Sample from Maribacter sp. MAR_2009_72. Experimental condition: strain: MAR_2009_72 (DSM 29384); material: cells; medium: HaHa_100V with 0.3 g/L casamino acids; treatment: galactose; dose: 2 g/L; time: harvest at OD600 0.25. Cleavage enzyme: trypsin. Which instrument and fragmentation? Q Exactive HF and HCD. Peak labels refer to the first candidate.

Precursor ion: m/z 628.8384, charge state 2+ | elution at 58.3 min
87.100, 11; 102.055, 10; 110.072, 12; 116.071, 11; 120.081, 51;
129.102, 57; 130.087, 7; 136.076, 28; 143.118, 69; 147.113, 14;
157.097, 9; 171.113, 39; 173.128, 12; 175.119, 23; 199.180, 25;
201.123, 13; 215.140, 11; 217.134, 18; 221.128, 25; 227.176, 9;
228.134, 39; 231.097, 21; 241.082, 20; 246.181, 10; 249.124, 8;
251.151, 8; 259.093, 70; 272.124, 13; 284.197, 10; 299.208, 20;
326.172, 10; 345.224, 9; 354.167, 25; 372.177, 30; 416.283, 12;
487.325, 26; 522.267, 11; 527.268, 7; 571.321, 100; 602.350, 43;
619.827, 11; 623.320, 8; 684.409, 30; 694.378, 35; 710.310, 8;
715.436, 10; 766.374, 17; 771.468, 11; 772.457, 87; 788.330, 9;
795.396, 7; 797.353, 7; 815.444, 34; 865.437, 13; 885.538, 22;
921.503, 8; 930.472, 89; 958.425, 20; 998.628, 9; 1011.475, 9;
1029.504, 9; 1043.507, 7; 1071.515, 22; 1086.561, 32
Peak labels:
mz,ion
175.119,y1
345.224,y3
571.321,y5
684.409,y6
815.444,y7
930.472,y8
1086.561,y10
171.113,b2
228.134,b3
143.118,a2
619.827,parent-H2O²⁺
272.124,internal-GVD
102.055,imm. E
Peptide matches:
1) GIGVDMLPEAVR	99%
Modifications: none
Molecular formula: C54H93N15O17S
Matched intensity: 34%
Backbone bonds with an ion: 8 of 11
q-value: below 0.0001
Observed mass: 1255.662 Da
Residues the ladder does not order: G1-I2, P8-E9, A10-V11